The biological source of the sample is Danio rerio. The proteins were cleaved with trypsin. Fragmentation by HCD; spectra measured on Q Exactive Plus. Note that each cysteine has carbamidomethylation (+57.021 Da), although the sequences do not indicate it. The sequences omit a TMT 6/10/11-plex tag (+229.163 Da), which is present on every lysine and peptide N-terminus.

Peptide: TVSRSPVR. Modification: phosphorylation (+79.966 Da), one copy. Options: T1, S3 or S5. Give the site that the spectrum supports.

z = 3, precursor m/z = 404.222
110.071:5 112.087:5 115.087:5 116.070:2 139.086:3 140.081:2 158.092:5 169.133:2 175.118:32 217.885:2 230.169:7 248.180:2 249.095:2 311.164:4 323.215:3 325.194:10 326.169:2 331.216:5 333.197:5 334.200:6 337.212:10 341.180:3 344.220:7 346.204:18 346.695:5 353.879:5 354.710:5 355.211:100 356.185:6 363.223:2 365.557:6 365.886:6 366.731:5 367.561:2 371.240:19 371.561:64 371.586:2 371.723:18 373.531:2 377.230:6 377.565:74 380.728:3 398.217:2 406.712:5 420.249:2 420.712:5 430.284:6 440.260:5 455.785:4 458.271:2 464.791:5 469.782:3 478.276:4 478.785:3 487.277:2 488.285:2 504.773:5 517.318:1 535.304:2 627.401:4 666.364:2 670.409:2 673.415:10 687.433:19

The site is S5, that is, TVSRS(ph)PVR. On the basis of b4++ at 337.212, b3 at 517.318 and b4 at 673.415, the site that fits is S5, not S3. ion(s): b4++ at 337.212, b2 at 430.284 and b4 at 673.415 | fits: S5 | does not fit: T1.

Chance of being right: 99%
Explained peaks: imm R-NH3 (112.087), y1-NH3 (158.092), y1 (175.118), tag ion (230.169), b1 (331.216), b4++ (337.212), y3 (371.240), prec-H3PO4+++ (371.561), b5-H3PO4++ (371.723), prec-H2O+++ (398.217), b6-H3PO4++ (420.249), b5++ (420.712), b2 (430.284), y4-H3PO4 (440.260), b7-H3PO4++ (469.782), b3 (517.318), b4 (673.415)